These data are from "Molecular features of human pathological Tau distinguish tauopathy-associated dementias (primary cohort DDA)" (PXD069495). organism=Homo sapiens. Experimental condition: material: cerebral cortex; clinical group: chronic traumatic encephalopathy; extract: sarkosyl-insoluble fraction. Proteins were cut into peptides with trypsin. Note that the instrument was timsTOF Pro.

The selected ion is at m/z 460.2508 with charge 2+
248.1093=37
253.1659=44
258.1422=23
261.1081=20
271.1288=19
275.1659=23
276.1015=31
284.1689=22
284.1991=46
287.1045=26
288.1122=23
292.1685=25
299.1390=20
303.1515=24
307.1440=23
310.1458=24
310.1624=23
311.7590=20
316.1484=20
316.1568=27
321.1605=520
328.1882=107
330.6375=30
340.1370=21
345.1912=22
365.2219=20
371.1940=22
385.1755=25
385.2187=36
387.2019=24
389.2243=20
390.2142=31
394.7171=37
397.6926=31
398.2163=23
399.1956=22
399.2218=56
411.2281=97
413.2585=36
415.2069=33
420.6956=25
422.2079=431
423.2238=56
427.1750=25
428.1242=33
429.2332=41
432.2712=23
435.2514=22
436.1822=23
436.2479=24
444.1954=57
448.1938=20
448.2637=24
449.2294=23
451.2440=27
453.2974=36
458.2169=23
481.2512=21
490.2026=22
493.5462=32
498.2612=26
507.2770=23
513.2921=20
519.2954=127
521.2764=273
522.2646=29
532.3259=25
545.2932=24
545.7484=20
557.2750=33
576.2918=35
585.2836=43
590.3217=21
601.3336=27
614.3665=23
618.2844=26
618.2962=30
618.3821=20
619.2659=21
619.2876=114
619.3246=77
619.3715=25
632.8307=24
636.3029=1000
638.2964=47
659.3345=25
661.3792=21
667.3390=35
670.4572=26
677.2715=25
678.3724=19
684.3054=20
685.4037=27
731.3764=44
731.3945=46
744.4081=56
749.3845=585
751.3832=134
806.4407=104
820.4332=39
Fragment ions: y2 +C(+71.04)K 321.1605, y3 +T 422.2079, y4 +V 521.2764, y5 +D 636.3029, y6 +L 749.3845, b3 +GLL 284.1991, b4 +D 399.2218, y2-H2O 303.1515, y5-H2O 618.2962, y5-NH3++ 310.1458, y6-H2O 731.3764, y7-NH3++ 423.2238, prec-H2O++ 451.2440, internal TC(+71.04)-CO 248.1093, internal TC(+71.04) 276.1015, internal DVT 316.1484, internal LDV 328.1882, internal LDVT 429.2332
Likeliest peptide: GLLDVTC(+71.04)K (0.99)
Formula: C39H70N10O13S
Share of listed intensity explained: 55%
Backbone bonds with an ion: 5 of 7
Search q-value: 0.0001
From protein: S-phase kinase-associated protein 1 (SKP1, P63208)
Organism: Homo sapiens